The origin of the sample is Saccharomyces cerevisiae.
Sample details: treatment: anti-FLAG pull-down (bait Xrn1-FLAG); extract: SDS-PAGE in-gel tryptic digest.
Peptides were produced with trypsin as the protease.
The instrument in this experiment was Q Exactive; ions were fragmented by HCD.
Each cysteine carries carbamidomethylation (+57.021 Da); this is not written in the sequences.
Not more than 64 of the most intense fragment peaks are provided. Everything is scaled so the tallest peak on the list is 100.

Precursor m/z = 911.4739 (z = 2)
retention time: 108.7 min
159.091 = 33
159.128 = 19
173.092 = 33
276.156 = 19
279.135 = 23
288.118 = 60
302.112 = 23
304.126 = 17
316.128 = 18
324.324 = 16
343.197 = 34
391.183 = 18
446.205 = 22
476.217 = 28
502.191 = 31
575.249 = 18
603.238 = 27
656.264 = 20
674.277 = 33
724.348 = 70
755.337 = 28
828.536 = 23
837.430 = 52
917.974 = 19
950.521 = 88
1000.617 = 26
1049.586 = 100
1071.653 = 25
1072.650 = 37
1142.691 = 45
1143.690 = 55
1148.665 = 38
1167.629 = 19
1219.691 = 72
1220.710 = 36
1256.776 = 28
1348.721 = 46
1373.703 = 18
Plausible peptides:
  TADWEAVVLISFVDEK 0.90
Theoretical neutral mass: 1820.9196 Da | Share of listed intensity explained: 63% | From protein: 5'-3' exoribonuclease 1 (XRN1, P22147) | Taxon: Saccharomyces cerevisiae | Observed mass: 1820.933 Da
Peaks accounted for:
- y2+, 276.156
- y3+, 391.183
- y6+, 724.348
- y7+, 837.430
- y8+, 950.521
- y9+, 1049.586
- y10+, 1148.665
- y11+, 1219.691
- y12+, 1348.721
- b2+, 173.092
- b3+, 288.118
- b5+, 603.238
- b6+, 674.277
- b6-H2O+, 656.264
- b7-H2O+, 755.337
- a5+, 575.249
- internal DW, 302.112
- internal WE, 316.128
- internal ADWE, 502.191
- imm(W), 159.091